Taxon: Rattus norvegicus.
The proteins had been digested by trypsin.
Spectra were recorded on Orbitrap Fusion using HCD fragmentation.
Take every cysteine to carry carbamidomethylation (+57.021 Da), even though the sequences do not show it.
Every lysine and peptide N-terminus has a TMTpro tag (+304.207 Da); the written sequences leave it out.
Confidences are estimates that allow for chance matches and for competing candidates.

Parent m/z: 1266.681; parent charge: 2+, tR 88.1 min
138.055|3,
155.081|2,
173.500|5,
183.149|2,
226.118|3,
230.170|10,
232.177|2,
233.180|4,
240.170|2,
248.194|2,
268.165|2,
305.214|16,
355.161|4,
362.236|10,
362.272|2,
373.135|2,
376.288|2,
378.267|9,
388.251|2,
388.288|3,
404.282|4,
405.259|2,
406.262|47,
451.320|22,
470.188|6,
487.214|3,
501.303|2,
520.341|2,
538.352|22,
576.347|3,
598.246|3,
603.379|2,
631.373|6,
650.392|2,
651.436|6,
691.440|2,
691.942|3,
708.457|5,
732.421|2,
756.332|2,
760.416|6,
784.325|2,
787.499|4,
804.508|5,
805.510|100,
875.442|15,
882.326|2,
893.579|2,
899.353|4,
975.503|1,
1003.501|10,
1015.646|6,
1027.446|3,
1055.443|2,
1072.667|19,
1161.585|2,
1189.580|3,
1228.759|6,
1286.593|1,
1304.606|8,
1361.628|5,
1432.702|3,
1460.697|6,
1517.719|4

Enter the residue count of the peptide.
Length: 18 residues.

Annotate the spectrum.
155.081 internal GP, 226.118 internal PQ, 268.165 internal GPI, 305.214 cleaved tag, 355.161 internal PQE, 373.135 internal QED, 378.267 a1, 406.262 b1, 451.320 y1, 470.188 internal PQED, 520.341 y2-H2O, 538.352 y2, 598.246 internal PQEDQ, 603.379 a3, 631.373 b3, 651.436 y3, 708.457 y4, 732.421 a4, 760.416 b4, 784.325 internal PQEDQW, 787.499 y5-H2O, 805.510 y5, 875.442 b5, 975.503 a6, 1003.501 b6, 1015.646 y7, 1072.667 y8, 1161.585 a7, 1189.580 b7, 1228.759 y10, 1286.593 b8-H2O, 1304.606 b8, 1361.628 b9, 1432.702 a10, 1460.697 b10, 1517.719 b11

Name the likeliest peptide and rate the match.
TPQEDQWDGVGPIPGLSK
How sure: 99%

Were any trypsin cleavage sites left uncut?
No.

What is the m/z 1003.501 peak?
m/z: 1003.501 | Ion: b6 | Description: the first 6 residues (TPQEDQ), charge 1+

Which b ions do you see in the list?
b1, b3, b4, b5, b6, b7, b8, b9, b10 and b11.

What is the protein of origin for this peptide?
Plakophilin 4 (Pkp4, F1M2K6), residues 751 to 768; it is shared, with other genes numbering 1.